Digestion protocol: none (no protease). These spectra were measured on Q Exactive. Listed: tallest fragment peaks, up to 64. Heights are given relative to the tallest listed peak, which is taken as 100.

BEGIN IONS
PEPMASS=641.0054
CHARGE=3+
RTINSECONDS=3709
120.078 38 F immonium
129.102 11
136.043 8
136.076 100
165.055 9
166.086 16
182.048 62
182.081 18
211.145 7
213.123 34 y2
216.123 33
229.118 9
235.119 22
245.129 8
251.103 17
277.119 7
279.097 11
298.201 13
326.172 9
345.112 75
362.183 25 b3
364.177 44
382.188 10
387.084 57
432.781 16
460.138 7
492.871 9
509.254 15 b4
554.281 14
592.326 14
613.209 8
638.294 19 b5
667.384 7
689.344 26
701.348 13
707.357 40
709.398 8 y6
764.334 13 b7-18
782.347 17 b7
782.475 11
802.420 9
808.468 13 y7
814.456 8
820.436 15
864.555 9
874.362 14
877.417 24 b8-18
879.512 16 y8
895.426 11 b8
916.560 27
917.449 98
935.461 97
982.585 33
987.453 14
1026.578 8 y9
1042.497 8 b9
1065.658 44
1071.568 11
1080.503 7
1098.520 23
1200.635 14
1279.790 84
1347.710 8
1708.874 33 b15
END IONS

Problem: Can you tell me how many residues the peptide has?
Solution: Peptide length = 17 residues.

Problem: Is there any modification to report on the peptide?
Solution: Yes, report cyclisation to pyroglutamate on the N-terminus.

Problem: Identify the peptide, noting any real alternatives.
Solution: [-17.0265]-QLHFEGSLFAVDRPKPP 0.99

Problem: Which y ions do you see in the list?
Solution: y2, y6, y7, y8 and y9.

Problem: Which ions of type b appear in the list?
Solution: b3, b4, b5, b7, b8, b9 and b15.